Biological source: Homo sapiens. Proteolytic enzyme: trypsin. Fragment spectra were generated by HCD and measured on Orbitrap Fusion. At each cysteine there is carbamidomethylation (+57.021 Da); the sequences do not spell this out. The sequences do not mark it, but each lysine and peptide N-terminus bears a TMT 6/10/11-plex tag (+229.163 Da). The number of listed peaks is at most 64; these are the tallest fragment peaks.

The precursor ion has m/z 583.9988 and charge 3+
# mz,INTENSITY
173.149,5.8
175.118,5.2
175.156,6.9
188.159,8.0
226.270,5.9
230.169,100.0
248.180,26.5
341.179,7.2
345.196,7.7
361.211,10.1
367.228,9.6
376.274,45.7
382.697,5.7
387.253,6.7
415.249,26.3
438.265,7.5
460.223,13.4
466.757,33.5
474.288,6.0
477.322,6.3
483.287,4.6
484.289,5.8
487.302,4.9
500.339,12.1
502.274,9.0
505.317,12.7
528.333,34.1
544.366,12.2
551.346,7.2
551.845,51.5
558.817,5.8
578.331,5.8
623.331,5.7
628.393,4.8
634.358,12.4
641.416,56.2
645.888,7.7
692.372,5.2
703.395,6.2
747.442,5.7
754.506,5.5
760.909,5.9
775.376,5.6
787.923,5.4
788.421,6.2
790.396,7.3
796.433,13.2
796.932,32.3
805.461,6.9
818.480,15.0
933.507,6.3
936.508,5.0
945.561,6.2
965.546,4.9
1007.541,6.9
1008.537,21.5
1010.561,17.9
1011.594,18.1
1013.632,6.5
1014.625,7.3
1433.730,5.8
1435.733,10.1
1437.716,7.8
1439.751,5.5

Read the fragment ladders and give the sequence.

Neutral mass 1748.975 Da (precursor m/z 583.9988, 3+).

The y series goes from the C-terminus, and its starting value is water plus a proton (19.018):
y1 376.274: +357.256 = K(+229.16)
y2 505.317: +129.043 = E
y3 634.358: +129.041 = E
y4 747.442: +113.084 = L/I
y5 818.480: +71.038 = A
y6 933.507: +115.027 = D
Gap from the last y ion to MH+: 816.47 = an unread stretch

Here is the b series, read from the N-terminus and starting from a proton (1.007):
b1 345.196: +344.189 = D with the terminal +229.16
b2 460.223: +115.027 = D

Joining the ladders at b 460.223 and y 933.507: 357.26 = K(+229.16)

Peptide match DDKDAIEEK; calc. mass 1748.976 Da. The mass differences alone cannot distinguish L from I.

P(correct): 99%
Peak annotations:
230.169  intact tag
345.196  b1
376.274  y1
460.223  b2
466.757  b4^2+
487.302  y2-H2O
502.274  b5^2+
505.317  y2
558.817  b6^2+
634.358  y3
645.888  y7^2+
703.395  y8^2+
747.442  y4
818.480  y5
933.507  y6